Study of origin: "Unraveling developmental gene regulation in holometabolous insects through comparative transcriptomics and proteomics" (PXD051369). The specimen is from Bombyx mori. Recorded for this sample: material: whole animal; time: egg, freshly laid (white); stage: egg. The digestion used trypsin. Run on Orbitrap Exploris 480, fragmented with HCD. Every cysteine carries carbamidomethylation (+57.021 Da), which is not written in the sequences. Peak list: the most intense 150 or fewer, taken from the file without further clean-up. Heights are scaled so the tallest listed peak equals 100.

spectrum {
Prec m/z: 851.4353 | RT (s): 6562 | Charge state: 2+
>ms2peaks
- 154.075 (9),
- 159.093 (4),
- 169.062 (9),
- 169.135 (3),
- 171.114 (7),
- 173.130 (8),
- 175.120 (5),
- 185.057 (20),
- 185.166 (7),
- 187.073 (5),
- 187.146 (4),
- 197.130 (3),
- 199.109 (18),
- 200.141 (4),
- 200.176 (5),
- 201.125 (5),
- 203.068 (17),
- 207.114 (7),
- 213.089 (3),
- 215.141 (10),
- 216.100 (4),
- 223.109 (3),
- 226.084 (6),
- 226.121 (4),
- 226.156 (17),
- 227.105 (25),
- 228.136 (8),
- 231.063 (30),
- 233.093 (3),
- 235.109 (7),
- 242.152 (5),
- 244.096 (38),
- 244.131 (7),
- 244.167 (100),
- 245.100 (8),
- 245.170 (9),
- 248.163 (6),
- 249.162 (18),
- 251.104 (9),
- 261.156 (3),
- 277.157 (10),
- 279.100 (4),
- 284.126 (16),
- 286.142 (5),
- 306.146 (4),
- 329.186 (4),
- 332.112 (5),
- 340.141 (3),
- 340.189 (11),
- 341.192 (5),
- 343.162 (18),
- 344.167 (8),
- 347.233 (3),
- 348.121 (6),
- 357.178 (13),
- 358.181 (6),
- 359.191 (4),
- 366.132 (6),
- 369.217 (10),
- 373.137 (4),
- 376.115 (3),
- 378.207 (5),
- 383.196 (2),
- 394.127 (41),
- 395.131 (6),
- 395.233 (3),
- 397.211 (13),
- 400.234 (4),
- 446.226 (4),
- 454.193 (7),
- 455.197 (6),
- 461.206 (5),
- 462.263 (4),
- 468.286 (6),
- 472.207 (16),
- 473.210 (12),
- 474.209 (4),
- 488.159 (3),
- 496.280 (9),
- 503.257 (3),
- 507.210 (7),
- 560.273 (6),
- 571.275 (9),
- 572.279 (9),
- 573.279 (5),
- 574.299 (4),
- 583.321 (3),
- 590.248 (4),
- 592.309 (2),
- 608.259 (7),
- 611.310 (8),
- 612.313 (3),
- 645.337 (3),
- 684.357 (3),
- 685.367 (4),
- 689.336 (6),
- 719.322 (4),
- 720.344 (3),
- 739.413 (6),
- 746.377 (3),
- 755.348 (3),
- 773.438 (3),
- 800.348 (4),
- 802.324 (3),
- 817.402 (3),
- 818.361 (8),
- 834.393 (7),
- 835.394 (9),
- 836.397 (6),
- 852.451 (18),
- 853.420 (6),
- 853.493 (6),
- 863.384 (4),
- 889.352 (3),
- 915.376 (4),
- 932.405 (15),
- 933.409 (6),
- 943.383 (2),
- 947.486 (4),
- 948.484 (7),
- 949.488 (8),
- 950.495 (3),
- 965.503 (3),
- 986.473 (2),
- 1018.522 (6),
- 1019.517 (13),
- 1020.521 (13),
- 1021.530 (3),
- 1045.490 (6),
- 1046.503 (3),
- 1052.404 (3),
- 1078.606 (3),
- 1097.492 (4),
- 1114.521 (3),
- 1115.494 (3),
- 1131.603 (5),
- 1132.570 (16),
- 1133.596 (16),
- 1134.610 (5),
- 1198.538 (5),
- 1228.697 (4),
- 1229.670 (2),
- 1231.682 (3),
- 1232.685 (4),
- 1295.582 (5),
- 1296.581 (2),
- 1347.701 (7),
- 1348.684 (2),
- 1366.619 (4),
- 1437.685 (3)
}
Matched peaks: 248.163 (y2 +TK), 347.233 (y3 +V), 462.263 (y4 +D), 720.344 (y6 +EE), 834.393 (y7 +N), 947.486 (y8 +L), 1018.522 (y9 +A), 1131.603 (y10 +L), 187.073 (b2 +(+42.01)-SG), 244.096 (b3 +G), 357.178 (b4 +L), 472.207 (b5 +D), 571.275 (b6 +V), 684.357 (b7 +L), 169.062 (b2-H2O), 226.084 (b3-H2O), 454.193 (b5-H2O), 965.503 (b10-NH3), 1437.685 (b14-NH3), 216.100 (a3), 329.186 (a4), 245.100 (b3+i), 358.181 (b4+i)
Rank 1: (+42.01)-SGGLDVLALNEEDVTK (very high, 99%)
Modified residues: acetylation on the N-terminus; Formula: C72H120N18O29; Monoisotopic mass: 1700.8469 Da; Bond coverage: 12 of 15; Residues whose order the peaks leave open: S1-G2, T15-K16